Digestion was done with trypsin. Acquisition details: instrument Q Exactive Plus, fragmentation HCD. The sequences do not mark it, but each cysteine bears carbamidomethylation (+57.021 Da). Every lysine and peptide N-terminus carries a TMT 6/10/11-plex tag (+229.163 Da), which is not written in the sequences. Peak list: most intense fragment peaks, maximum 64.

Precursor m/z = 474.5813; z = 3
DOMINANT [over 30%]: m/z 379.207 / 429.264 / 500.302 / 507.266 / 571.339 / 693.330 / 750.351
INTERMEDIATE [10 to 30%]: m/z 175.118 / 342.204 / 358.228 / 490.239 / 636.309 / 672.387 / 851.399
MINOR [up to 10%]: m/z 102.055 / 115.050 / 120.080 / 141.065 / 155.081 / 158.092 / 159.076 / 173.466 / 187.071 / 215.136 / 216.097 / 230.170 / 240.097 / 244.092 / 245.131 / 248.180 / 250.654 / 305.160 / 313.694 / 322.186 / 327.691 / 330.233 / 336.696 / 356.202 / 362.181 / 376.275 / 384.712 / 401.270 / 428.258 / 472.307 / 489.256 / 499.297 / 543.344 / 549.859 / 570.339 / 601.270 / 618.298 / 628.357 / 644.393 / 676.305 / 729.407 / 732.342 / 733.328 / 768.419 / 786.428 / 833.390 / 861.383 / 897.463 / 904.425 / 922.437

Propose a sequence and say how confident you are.
QAAATGGEQGFR (confident, 99%)

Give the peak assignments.
m/z 102.055: imm(E)
m/z 115.050: int. GG
m/z 120.080: imm(F)
m/z 141.065: int. TG-H2O
m/z 158.092: y1-NH3
m/z 159.076: int. TG
m/z 175.118: y1
m/z 187.071: int. GE
m/z 216.097: int. TGG
m/z 230.170: tag ion
m/z 244.092: int. GGE
m/z 305.160: y2-NH3
m/z 322.186: y2
m/z 330.233: a1
m/z 358.228: b1
m/z 362.181: y3-NH3
m/z 379.207: y3
m/z 401.270: a2
m/z 429.264: b2
m/z 472.307: a3
m/z 489.256: y4-H2O
m/z 490.239: y4-NH3
m/z 500.302: b3
m/z 507.266: y4
m/z 543.344: a4
m/z 571.339: b4
m/z 618.298: y5-H2O
m/z 636.309: y5
m/z 644.393: a5
m/z 672.387: b5
m/z 676.305: y6-NH3
m/z 693.330: y6
m/z 729.407: b6
m/z 732.342: y7-H2O
m/z 733.328: y7-NH3
m/z 750.351: y7
m/z 768.419: b7-H2O
m/z 786.428: b7
m/z 833.390: y8-H2O
m/z 851.399: y8
m/z 897.463: b8-H2O
m/z 904.425: y9-H2O
m/z 922.437: y9

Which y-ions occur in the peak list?
y1, y2, y3, y4, y5, y6, y7, y8 and y9.